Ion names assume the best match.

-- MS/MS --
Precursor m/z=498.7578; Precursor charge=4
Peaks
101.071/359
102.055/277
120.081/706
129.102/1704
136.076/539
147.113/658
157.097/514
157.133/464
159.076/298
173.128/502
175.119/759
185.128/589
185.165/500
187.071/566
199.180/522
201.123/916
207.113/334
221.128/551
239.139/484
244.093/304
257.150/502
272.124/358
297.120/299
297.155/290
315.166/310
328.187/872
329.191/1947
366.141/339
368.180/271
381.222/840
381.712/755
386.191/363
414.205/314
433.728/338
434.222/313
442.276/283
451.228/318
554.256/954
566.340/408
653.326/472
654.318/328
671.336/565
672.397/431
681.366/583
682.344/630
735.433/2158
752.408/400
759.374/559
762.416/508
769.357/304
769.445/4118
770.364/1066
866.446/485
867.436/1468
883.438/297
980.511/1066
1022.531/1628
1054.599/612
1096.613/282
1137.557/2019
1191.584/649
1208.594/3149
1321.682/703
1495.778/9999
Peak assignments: 147.113: y1 | 381.222: y3 | 566.340: y5 | 866.446: y8 | 433.728: y8^2 | 1022.531: y10 | 1137.557: y11 | 1208.594: y12 | 1321.682: y13 | 187.071: b2 | 671.336: b7 | 129.102: y1-18 | 1191.584: y12-17 | 297.120: b3-18 | 554.256: b6-18 | 653.326: b7-18 | 102.055: a1 | 159.076: a2 | 244.093: internal-ADG | 272.124: internal-DGV | 101.071: Imm-Q
Proposed peptide: EGQSIGVIADGVDANGKPHK
Conf.: strong, 90%
Calculated monoisotopic mass: 1991.0072 Da | Precursor mass error: -2.6 ppm | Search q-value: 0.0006 | Order taken from the database: E1-G2, Q3-V7, G11-V12, D13-N15, G16-K17, P18-H19

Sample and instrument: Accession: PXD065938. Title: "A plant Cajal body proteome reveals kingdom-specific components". Source organism: Nicotiana benthamiana. The sample: material: leaf nuclear fractions and isolated Cajal bodies; extract: fluorescence-activated sorted nuclei and particles, crosslink reversed; method: label-free, Orbitrap Exploris 480, top20 HCD; pooled peak list. For digestion, trypsin was used. Charge deconvolution was applied to those fragments whose charge was readable.